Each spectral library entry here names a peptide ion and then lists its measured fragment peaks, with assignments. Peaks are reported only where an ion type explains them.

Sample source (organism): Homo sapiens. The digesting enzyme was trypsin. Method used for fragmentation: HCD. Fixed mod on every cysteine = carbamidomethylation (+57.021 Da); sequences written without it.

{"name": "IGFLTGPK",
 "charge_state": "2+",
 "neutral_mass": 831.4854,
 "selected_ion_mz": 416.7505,
 "msms": [[120.081, 18, "imm F"], [127.087, 1, "int(GP-CO)"], [129.102, 2, "y(1)-H2O"], [143.118, 6, "a(2)"], [147.113, 2, "y(1)"], [155.081, 1, "int(GP)"], [171.113, 11, "b(2)"], [177.102, 2, "int(GF-CO)"], [205.097, 2, "int(GF)"], [226.155, 3, "y(2)-H2O"], [233.165, 3, "int(FL-CO)"], [244.166, 13, "y(2)"], [261.160, 1, "int(FL)"], [283.177, 1, "y(3)-H2O"], [301.187, 17, "y(3)"], [318.181, 3, "b(3)"], [331.697, 1, "y(6)++"], [384.224, 1, "y(4)-H2O"], [402.235, 21, "y(4)"], [419.228, 1, "int(GFLT)"], [497.308, 1, "y(5)-H2O"], [515.319, 14, "y(5)"], [662.388, 26, "y(6)"], [701.399, 3, "y(7)-H2O"], [719.409, 100, "y(7)"]]}
Chance of being right: 99%